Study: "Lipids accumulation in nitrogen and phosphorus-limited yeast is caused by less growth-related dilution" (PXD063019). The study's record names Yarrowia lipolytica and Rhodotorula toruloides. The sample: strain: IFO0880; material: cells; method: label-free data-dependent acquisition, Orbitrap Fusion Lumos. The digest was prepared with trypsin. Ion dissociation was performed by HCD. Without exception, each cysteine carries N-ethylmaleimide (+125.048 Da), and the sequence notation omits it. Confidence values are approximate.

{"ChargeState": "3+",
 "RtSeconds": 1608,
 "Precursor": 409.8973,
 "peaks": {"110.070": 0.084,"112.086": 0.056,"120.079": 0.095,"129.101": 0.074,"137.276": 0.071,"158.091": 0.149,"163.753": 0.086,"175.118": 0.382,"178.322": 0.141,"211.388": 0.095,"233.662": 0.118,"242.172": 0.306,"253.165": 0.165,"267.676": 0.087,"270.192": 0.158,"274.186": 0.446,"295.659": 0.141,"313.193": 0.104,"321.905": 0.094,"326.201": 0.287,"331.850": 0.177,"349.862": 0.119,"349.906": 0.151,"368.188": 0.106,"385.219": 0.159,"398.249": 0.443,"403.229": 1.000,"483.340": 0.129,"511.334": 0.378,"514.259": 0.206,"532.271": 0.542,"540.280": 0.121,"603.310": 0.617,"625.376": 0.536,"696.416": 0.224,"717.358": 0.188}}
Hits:
#1 LRQLNAEEVR | 0.99
Mods: none
Matched intensity: 71%
Backbone bonds with an ion: 8 of 9
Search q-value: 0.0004
Organism: Rhodotorula toruloides
Neutral mass: 1226.670 Da
Peak assignments: imm. R-NH3 112.086 | y1-NH3 158.091 | y1 175.118 | b2-NH3 253.165 | b2 270.192 | y2 274.186 | b5++ 313.193 | y3-H2O 385.219 | b3 398.249 | y3 403.229 | a4 483.340 | b4 511.334 | y4-H2O 514.259 | y4 532.271 | y5 603.310 | b5 625.376 | b6 696.416 | y6 717.358